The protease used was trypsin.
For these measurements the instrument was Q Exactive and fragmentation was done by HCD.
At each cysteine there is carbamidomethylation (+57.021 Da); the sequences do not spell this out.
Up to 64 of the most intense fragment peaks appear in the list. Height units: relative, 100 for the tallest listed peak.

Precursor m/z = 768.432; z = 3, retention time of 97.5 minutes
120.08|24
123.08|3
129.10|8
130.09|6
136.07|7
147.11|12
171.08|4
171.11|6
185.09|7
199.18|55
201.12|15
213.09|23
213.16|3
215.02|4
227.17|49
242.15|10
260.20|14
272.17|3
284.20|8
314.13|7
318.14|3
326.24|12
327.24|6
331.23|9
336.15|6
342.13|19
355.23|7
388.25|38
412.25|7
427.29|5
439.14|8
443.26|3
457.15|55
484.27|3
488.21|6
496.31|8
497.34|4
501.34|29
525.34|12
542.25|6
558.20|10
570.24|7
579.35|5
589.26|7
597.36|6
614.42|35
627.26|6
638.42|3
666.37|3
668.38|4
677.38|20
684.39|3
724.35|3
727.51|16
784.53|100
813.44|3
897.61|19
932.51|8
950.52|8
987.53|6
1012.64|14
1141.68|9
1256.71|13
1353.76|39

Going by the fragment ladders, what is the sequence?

The precursor at m/z 768.432 with charge 3+ has a neutral mass of 2302.274 Da.

y ions in order from the C-terminus, measured from water plus a proton (19.018):
y1 147.11: +128.09 = K
y2 260.20: +113.09 = L/I
y3 331.23: +71.03 = A
y4 388.25: +57.02 = G
y5 501.34: +113.09 = L/I
y6 614.42: +113.08 = L/I
y7 727.51: +113.09 = L/I
y8 784.53: +57.02 = G
y9 897.61: +113.08 = L/I
y10 1012.64: +115.03 = D
y11 1141.68: +129.04 = E
y12 1256.71: +115.03 = D
y13 1353.76: +97.05 = P
End of the y ladder to MH+: 949.52 = an unresolved gap

b ladder, starting at 1.007 for a proton, read from the N-terminus:
b2 227.17: +226.16 = a mass that would fit L/I + L/I
b3 326.24: +99.07 = V
b4 427.29: +101.05 = T
b? 950.52: +523.23 = an unresolved gap

Partial sequence: [226.16 Da]VT[523.23 Da]PDEDLGLLLGALK. Any L could be I.

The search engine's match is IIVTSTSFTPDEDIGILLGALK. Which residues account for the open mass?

II weighs 226.168, for the gap of 226.16.
STSFT weighs 523.228, for the gap of 523.23.
Total: 2302.267 Da calculated, 2302.274 Da from the precursor.

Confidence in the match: 99%
What each peak is: 120.08 = F immonium | 129.10 = y1-H2O | 130.09 = y1-NH3 | 147.11 = y1 | 171.11 = internal-IG | 185.09 = internal-PD-CO | 199.18 = a2 | 201.12 = internal-VT | 213.09 = internal-PD | 213.16 = internal-IV | 227.17 = b2 | 242.15 = internal-LGA | 260.20 = y2 | 284.20 = internal-IGI | 314.13 = internal-TPD | 318.14 = internal-TSF-H2O | 326.24 = b3 | 331.23 = y3 | 336.15 = internal-TSF | 342.13 = internal-PDE | 355.23 = internal-LLGA | 388.25 = y4 | 427.29 = b4 | 457.15 = internal-PDED | 496.31 = b5-H2O | 501.34 = y5 | 570.24 = internal-PDEDI | 597.36 = b6-H2O | 614.42 = y6 | 627.26 = internal-PDEDIG | 668.38 = y13-H2O++ | 677.38 = y13++ | 684.39 = b7-H2O | 727.51 = y7 | 784.53 = y8 | 897.61 = y9 | 932.51 = b9-H2O | 950.52 = b9 | 1012.64 = y10 | 1141.68 = y11 | 1256.71 = y12 | 1353.76 = y13